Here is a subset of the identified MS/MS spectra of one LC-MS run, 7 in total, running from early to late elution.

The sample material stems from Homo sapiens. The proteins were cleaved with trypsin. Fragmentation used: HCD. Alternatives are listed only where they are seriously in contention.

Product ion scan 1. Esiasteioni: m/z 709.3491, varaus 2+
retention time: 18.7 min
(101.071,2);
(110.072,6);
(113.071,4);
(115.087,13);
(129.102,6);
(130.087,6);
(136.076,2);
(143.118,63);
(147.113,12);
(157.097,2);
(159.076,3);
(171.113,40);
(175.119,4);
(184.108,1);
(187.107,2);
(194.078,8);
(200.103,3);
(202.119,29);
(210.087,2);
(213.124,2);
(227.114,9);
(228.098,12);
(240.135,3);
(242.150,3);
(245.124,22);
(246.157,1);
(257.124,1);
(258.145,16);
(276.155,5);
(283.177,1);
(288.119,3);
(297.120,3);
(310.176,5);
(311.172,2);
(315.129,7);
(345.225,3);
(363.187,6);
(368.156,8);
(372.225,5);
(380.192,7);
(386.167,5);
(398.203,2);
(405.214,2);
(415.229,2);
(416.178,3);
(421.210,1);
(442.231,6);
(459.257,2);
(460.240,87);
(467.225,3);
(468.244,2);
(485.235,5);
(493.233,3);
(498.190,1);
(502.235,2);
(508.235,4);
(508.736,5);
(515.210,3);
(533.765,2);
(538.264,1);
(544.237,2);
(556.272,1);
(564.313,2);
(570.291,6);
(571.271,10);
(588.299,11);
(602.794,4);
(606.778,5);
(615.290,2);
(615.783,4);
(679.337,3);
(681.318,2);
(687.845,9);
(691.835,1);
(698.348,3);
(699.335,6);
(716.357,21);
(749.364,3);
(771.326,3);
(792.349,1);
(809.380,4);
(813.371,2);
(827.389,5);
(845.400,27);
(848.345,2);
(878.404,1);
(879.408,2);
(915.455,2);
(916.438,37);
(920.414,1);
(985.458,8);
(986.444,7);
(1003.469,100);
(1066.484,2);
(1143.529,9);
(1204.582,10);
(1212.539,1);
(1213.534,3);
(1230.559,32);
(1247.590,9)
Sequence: AVSR[+0.9840]SAEQQPSEK (prob. 99%)
Elemental formula: C57H96N18O24 | From protein: Calpastatin (CAST, P20810) | Location: 83-95 | Neutral mass: 1416.684 Da
Peak labels: 101.071 immonium Q, 129.102 y_1-H2O, 130.087 y_1-NH3, 143.118 a_2, 147.113 y_1, 159.076 internal SA, 171.113 b_2, 187.107 internal VS, 227.114 internal SR[+0.9840]-H2O, 240.135 b_3-H2O, 245.124 internal SR[+0.9840], 257.124 internal QQ, 258.145 b_3, 276.155 y_2, 288.119 internal SAE, 363.187 y_3, 368.156 internal EQQ-H2O, 386.167 internal EQQ, 398.203 b_4-NH3, 415.229 b_4, 416.178 internal SAEQ, 442.231 y_4-H2O, 460.240 y_4, 485.235 b_5-NH3, 493.233 y_9-H2O++, 502.235 y_9++, 556.272 b_6-NH3, 570.291 y_5-H2O, 571.271 y_5-NH3, 588.299 y_5, 615.290 y_11-H2O++, 615.783 y_11-NH3++, 698.348 y_6-H2O, 699.335 y_6-NH3, 716.357 y_6, 813.371 b_8-NH3, 827.389 y_7-H2O, 845.400 y_7, 916.438 y_8, 985.458 y_9-H2O, 986.444 y_9-NH3, 1003.469 y_9, 1143.529 y_10-NH3, 1230.559 y_11-NH3, 1247.590 y_11

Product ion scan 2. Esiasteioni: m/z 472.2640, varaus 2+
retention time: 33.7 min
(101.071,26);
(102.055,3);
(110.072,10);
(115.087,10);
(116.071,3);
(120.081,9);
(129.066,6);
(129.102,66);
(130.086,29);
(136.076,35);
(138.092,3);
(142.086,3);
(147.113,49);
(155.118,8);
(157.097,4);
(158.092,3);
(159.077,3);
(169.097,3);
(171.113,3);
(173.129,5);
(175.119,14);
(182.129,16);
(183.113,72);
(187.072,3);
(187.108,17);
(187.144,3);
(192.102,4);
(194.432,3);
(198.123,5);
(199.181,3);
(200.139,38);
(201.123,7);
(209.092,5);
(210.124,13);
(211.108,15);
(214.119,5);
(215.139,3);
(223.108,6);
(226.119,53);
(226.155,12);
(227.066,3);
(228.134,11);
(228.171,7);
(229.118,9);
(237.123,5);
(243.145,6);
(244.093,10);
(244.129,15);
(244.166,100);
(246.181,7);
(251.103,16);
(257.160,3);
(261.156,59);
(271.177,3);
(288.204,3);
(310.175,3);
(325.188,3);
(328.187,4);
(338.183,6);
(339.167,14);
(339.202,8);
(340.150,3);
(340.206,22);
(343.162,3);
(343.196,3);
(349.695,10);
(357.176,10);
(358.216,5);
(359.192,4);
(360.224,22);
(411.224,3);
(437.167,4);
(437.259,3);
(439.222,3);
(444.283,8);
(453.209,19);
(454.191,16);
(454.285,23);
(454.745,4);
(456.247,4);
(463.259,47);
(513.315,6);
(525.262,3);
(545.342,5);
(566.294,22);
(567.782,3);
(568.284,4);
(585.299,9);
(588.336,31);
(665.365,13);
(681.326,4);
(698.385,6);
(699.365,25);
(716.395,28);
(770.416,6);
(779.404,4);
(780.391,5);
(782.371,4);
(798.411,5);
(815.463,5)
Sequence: QVQN[+0.9840]LVNK (prob. 98%)
Elemental formula: C40H70N12O14 | From protein: Desmoplakin (DSP, P15924) | Location: 434-441 | Neutral mass: 942.513 Da
Peak labels: 101.071 a_1, 129.102 y_1-H2O, 130.086 y_1-NH3, 147.113 y_1, 200.139 a_2, 201.123 internal N[+0.9840]L-CO, 210.124 b_2-H2O, 211.108 b_2-NH3, 214.119 internal VN, 228.134 b_2, 229.118 internal N[+0.9840]L, 243.145 y_2-H2O, 244.093 internal QN[+0.9840], 244.129 y_2-NH3, 261.156 y_2, 328.187 internal N[+0.9840]LV, 338.183 b_3-H2O, 339.167 b_3-NH3, 343.162 internal VQN[+0.9840], 343.196 y_3-NH3, 357.176 internal QN[+0.9840]L, 360.224 y_3, 453.209 b_4-H2O, 454.191 b_4-NH3, 456.247 internal VQN[+0.9840]L, 463.259 precursor-H2O++, 566.294 b_5-H2O, 588.336 y_5, 665.365 b_6-H2O, 699.365 y_6-NH3, 716.395 y_6, 779.404 b_7-H2O, 780.391 b_7-NH3, 815.463 y_7

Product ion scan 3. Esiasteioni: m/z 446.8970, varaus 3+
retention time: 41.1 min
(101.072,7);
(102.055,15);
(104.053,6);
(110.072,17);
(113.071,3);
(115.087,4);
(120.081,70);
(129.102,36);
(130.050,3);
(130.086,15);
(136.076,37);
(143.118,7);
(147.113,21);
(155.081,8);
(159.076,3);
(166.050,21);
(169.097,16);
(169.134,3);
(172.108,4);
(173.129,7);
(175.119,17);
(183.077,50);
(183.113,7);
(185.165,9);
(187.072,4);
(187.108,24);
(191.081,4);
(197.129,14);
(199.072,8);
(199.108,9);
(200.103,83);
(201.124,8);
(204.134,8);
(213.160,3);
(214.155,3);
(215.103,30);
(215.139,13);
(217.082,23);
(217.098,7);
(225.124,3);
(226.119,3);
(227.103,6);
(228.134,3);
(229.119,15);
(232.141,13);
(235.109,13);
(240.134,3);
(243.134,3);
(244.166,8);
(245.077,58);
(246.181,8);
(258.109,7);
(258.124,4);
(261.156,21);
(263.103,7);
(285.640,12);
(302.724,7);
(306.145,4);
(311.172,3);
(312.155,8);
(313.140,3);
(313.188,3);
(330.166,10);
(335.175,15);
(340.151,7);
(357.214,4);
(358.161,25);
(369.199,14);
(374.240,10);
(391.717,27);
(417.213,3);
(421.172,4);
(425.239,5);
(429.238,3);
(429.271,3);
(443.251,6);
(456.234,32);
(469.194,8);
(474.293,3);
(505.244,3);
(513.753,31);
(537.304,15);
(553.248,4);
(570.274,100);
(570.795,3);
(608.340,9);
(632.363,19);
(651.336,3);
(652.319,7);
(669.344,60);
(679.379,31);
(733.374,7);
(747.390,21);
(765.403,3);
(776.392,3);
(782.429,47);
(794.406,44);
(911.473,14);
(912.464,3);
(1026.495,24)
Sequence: AQLN[+0.9840]ELVNSHGR (prob. 99%)
Elemental formula: C55H91N19O20 | From protein: Envoplakin (EVPL, Q92817) | Location: 1275-1286 | Neutral mass: 1337.669 Da
Peak labels: 101.072 immonium Q, 102.055 immonium E, 110.072 immonium H, 172.108 a_2, 175.119 y_1, 183.077 b_2-NH3, 200.103 b_2, 232.141 y_2, 285.640 y_5++, 313.188 b_3, 335.175 y_6++, 340.151 internal LN[+0.9840]E-H2O, 358.161 internal LN[+0.9840]E, 369.199 y_3, 391.717 y_7++, 456.234 y_4, 505.244 y_9-NH3++, 513.753 y_9++, 553.248 y_5-NH3, 570.274 y_5, 651.336 y_6-H2O, 669.344 y_6, 765.403 y_7-NH3, 782.429 y_7, 911.473 y_8, 1026.495 y_9

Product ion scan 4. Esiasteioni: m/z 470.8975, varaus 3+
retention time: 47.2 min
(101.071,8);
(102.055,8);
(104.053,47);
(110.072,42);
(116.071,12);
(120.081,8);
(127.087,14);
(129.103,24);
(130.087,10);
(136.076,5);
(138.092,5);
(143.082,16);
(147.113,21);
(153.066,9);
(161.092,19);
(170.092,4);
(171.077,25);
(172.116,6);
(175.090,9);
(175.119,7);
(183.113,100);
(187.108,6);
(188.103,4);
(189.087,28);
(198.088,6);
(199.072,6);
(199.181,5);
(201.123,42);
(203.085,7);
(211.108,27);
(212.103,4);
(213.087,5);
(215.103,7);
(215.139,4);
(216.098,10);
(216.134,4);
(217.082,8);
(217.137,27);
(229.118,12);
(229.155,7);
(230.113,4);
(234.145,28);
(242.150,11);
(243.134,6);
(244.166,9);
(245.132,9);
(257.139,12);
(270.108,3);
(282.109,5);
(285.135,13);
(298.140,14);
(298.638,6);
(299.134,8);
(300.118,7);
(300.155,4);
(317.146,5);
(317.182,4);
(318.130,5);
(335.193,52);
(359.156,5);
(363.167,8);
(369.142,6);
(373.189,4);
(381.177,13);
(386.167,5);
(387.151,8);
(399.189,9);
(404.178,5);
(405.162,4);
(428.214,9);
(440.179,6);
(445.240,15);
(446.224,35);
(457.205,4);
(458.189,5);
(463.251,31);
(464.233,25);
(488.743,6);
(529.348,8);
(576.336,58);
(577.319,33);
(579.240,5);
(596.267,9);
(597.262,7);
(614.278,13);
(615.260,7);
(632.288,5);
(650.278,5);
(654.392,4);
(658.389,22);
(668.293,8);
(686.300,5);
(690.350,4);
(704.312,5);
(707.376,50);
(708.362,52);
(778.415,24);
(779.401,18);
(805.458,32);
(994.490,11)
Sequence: EVSTN[+0.9840]TAMIQTSK (prob. 98%)
Elemental formula: C57H99N15O24S | From protein: Keratin, type I cytoskeletal 13 (KRT13, P13646) | Location: 306-318 | Neutral mass: 1409.671 Da
Peak labels: 101.071 immonium Q, 102.055 a_1, 104.053 immonium M, 129.103 y_1-H2O, 130.087 y_1-NH3, 147.113 y_1, 201.123 a_2, 211.108 b_2-H2O, 216.134 y_2-H2O, 229.118 b_2, 234.145 y_2, 298.140 b_3-H2O, 299.134 internal QTS-H2O, 300.118 internal TN[+0.9840]T-H2O, 317.146 internal QTS, 317.182 y_3-H2O, 318.130 internal TN[+0.9840]T, 335.193 y_3, 373.189 internal MIQ, 399.189 b_4-H2O, 405.162 internal STN[+0.9840]T, 445.240 y_4-H2O, 446.224 y_4-NH3, 463.251 y_4, 488.743 y_9-H2O++, 576.336 y_5, 615.260 b_6-H2O, 686.300 b_7-H2O, 690.350 y_6-NH3, 704.312 b_7, 707.376 y_6, 778.415 y_7, 994.490 y_9

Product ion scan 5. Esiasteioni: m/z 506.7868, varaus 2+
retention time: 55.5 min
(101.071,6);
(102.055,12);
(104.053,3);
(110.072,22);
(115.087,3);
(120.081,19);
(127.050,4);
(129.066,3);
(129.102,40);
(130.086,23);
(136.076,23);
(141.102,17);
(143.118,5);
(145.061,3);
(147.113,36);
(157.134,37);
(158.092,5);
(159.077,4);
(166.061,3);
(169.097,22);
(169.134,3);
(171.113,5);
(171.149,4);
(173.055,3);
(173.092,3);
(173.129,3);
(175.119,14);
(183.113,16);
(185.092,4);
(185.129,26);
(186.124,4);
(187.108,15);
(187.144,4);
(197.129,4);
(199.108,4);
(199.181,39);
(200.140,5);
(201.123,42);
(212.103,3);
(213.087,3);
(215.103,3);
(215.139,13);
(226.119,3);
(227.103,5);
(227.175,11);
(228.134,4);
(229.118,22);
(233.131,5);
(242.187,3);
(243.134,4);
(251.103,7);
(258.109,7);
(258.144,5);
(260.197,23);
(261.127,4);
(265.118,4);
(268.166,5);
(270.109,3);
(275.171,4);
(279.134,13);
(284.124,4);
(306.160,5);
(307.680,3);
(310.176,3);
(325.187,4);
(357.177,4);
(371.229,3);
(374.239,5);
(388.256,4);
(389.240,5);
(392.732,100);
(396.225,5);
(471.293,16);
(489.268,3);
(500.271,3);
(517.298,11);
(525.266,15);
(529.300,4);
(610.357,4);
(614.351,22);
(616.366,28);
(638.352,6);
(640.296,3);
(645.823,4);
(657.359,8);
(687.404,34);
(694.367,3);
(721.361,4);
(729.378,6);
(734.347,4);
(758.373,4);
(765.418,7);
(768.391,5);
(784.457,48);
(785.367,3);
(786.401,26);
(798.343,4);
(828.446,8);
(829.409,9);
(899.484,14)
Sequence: LDPAVQQ[+0.9840]LK (prob. 85%); else LDPAVQ[+0.9840]QLK (prob. 10%)
Elemental formula: C45H77N11O15 | From protein: Keratin, type II cytoskeletal 80 (KRT80, Q6KB66) | Location: 72-80 | Neutral mass: 1011.559 Da
Peak labels for the first candidate: 101.071 immonium Q, 129.102 y_1-H2O, 130.086 y_1-NH3, 147.113 y_1, 201.123 a_2, 229.118 b_2, 242.187 y_2-H2O, 260.197 y_2, 268.166 internal PAV, 284.124 internal DPA, 357.177 internal VQQ[+0.9840], 371.229 y_3-H2O, 389.240 y_3, 392.732 y_7++, 396.225 internal PAVQ, 500.271 y_4-NH3, 517.298 y_4, 525.266 internal PAVQQ[+0.9840], 616.366 y_5, 638.352 internal PAVQQ[+0.9840]L, 687.404 y_6, 784.457 y_7, 899.484 y_8

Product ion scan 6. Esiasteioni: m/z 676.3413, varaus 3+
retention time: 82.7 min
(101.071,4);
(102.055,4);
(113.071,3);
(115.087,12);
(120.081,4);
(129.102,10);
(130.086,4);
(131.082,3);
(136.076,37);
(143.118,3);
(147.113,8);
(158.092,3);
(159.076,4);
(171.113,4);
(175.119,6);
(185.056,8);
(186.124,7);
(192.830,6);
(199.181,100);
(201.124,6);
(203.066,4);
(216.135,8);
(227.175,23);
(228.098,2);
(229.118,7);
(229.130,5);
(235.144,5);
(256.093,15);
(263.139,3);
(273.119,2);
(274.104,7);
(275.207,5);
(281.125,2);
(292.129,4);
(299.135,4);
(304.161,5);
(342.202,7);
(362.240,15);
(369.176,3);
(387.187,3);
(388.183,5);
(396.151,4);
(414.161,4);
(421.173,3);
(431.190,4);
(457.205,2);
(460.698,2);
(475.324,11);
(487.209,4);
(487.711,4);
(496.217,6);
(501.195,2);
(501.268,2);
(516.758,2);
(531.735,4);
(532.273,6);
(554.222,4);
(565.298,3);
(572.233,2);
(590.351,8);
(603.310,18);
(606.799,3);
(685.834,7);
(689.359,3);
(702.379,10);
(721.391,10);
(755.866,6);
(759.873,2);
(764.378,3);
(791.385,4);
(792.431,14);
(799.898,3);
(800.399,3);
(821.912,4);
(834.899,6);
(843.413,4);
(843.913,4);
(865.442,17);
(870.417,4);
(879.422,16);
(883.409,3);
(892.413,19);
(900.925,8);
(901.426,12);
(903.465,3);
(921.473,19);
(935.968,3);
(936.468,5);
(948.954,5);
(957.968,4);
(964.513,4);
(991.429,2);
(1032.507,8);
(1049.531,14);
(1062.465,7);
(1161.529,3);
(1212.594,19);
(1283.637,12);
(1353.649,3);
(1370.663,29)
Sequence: IIDSAR[+0.9840]SAYQEAMDISKK (prob. 99%)
Elemental formula: C86H143N23O31S | From protein: 14-3-3 protein sigma (SFN, P31947) | Location: 143-160 | Neutral mass: 2026.002 Da
Peak labels: 101.071 immonium Q, 102.055 immonium E, 129.102 y_1-H2O, 130.086 y_1-NH3, 131.082 internal SA-CO, 136.076 immonium Y, 147.113 y_1, 159.076 internal SA, 185.056 internal DS-H2O, 199.181 a_2, 201.124 internal IS, 203.066 internal DS, 216.135 internal SK, 227.175 b_2, 229.118 internal ID, 229.130 internal AR[+0.9840], 256.093 internal DSA-H2O, 274.104 internal DSA, 275.207 y_2, 292.129 internal YQ, 342.202 b_3, 362.240 y_3, 387.187 internal IDSA, 421.173 internal YQE, 431.190 internal DSAR[+0.9840], 475.324 y_4, 516.758 y_9-NH3++, 590.351 y_5, 606.799 y_10++, 685.834 y_12++, 721.391 y_6, 755.866 y_13-NH3++, 764.378 y_13++, 791.385 y_14-NH3++, 792.431 y_7, 799.898 y_14++, 800.399 y_14++ isotope, 834.899 y_15-NH3++, 843.413 y_15++, 843.913 y_15++ isotope, 892.413 y_16-NH3++, 900.925 y_16++, 901.426 y_16++ isotope, 903.465 y_8-H2O, 921.473 y_8, 948.954 y_17-NH3++, 1032.507 y_9-NH3, 1049.531 y_9, 1212.594 y_10, 1283.637 y_11, 1370.663 y_12

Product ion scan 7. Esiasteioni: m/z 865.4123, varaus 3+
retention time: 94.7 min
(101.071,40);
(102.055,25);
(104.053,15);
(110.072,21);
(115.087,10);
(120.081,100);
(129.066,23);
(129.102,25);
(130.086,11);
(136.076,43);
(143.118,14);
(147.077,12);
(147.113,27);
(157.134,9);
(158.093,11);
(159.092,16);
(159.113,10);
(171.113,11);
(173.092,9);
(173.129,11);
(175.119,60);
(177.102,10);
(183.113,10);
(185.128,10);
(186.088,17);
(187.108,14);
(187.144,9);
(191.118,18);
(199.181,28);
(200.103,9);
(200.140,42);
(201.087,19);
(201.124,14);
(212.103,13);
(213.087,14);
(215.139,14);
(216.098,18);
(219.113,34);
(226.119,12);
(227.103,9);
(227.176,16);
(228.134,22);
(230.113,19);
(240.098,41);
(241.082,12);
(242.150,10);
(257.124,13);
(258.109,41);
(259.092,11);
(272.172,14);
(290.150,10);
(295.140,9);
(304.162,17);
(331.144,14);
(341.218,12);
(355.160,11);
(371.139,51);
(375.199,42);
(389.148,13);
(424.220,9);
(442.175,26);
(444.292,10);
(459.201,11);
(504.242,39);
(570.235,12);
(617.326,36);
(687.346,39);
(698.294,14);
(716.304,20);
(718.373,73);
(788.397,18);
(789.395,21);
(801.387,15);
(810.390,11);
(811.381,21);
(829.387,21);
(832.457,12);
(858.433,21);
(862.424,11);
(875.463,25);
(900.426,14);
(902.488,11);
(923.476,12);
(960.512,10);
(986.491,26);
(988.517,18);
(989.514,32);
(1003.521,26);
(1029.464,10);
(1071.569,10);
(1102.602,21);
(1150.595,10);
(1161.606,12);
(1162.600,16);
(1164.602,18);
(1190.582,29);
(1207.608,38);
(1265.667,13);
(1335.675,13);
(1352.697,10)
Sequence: EQMAQQLAEETQGFQR[+0.9840]TLEAER (prob. 99%)
Elemental formula: C107H172N32O41S | From protein: Plectin (PLEC, Q15149) | Location: 2488-2509 | Neutral mass: 2593.215 Da
Peak labels: 101.071 immonium Q, 102.055 a_1, 104.053 immonium M, 120.081 immonium F, 157.134 internal LA-CO, 158.093 y_1-NH3, 173.092 internal AE-CO, 175.119 y_1, 185.128 internal LA, 186.088 internal QG, 187.144 internal TL-CO, 200.103 internal AQ, 201.087 internal AE, 215.139 internal TL, 230.113 a_2, 240.098 b_2-H2O, 241.082 b_2-NH3, 242.150 internal QL, 257.124 internal QQ, 258.109 b_2, 259.092 internal EE, 304.162 y_2, 331.144 internal QMA, 371.139 b_3-H2O, 375.199 y_3, 389.148 b_3, 442.175 b_4-H2O, 459.201 internal QMAQ, 504.242 y_4, 570.235 b_5-H2O, 617.326 y_5, 698.294 b_6-H2O, 716.304 b_6, 718.373 y_6, 811.381 b_7-H2O, 829.387 b_7, 858.433 y_7-NH3, 875.463 y_7, 900.426 b_8, 986.491 y_8-NH3, 1003.521 y_8, 1029.464 b_9, 1150.595 y_9, 1190.582 y_10-NH3, 1207.608 y_10, 1335.675 y_11